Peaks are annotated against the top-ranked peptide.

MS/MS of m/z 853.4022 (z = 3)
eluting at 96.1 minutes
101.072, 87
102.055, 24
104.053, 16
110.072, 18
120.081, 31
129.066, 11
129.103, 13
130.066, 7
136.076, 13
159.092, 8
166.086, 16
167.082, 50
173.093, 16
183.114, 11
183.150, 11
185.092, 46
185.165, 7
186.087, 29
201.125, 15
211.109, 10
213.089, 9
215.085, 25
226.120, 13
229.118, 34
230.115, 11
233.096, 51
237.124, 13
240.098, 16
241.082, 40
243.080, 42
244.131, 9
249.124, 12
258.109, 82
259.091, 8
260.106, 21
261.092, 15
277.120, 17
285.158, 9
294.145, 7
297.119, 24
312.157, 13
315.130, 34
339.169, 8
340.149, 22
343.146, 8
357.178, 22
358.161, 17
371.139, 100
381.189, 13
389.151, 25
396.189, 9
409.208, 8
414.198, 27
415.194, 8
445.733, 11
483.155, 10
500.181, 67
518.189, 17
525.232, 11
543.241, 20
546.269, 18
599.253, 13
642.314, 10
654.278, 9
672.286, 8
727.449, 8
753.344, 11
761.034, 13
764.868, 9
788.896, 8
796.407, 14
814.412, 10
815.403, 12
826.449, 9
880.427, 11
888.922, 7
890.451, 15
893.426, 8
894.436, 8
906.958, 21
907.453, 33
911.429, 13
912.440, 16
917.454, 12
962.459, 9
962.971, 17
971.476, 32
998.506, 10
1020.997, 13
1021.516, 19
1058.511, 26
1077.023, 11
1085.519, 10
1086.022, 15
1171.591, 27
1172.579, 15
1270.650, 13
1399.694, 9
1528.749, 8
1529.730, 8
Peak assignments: 101.072 (Q immonium); 102.055 (a1); 104.053 (M immonium); 110.072 (H immonium); 120.081 (F immonium); 166.086 (y1); 226.120 (int. ATA-H2O); 233.096 (a2); 237.124 (y2); 243.080 (b2-H2O); 244.131 (int. ATA); 261.092 (b2); 285.158 (int. GQV); 297.119 (int. EGQ-H2O); 315.130 (int. EGQ); 340.149 (int. EVE-H2O); 357.178 (int. QEV); 358.161 (int. EVE); 371.139 (b3-H2O); 381.189 (int. HATA); 389.151 (b3); 409.208 (y4); 414.198 (int. VEGQ); 500.181 (b4-H2O); 518.189 (b4); 546.269 (y5); 599.253 (b5-H2O); 764.868 (y13++); 796.407 (y7); 814.412 (y14++); 893.426 (y8-H2O); 894.436 (y8-H2O 13C); 906.958 (y16++); 907.453 (y16++ 13C); 911.429 (y8); 962.459 (y17-H2O++); 962.971 (y17-NH3++); 971.476 (y17++); 1020.997 (y18++); 1058.511 (y9); 1077.023 (y19-NH3++); 1085.519 (y19++); 1086.022 (y19++ 13C); 1171.591 (y10); 1270.650 (y11); 1399.694 (y12); 1528.749 (y13)
Plausible peptides:
1. EMQEVEGQVEEVLFDHLHATAF, probability 0.99
PTMs: none | Chemical formula: C113H168N28O38S | Precursor mass error: +2.1 ppm | Organism: Marchantia polymorpha | Cleavage: one end was not made by the enzyme | Stretches of unproven order: E1-M2, G7-Q8, H16-L17, A19-T20

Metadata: The sample was prepared from Marchantia polymorpha. The digestion used trypsin. The spectra come from Q Exactive, and fragmentation was by HCD.